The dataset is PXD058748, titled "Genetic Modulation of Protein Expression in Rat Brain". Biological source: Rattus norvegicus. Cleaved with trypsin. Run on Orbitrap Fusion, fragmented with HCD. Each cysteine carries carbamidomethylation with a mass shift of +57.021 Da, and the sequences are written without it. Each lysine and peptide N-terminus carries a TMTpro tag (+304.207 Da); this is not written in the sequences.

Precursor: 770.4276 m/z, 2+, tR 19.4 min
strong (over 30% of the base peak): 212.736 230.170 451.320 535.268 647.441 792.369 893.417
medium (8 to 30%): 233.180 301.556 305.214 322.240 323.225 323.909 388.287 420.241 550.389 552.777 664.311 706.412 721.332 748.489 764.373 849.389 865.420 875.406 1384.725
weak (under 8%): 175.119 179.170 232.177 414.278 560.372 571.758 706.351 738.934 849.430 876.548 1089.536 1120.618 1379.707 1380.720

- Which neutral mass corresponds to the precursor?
  By the relation M = (m/z − 1.00728) × 2, M is 1538.841 Da.

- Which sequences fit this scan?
  DDEGATPVK
Assignment confidence: 99%

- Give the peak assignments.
  305.214 [intact tag], 420.241 [b1], 451.320 [y1], 535.268 [b2], 550.389 [y2], 647.441 [y3], 664.311 [b3], 721.332 [b4], 748.489 [y4], 764.373 [a5], 792.369 [b5], 865.420 [a6], 875.406 [b6-H2O], 876.548 [y6], 893.417 [b6], 1089.536 [b8], 1120.618 [y8]

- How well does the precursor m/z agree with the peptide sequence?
  Theory gives m/z 770.4291; the error is then -2.0 ppm.

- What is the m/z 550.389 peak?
  It is y2 at m/z 550.389: the last 2 residues (VK), charge 1+.

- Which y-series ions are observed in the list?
  y1, y2, y3, y4, y6 and y8.

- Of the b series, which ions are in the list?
  b1, b2, b3, b4, b5, b6 and b8.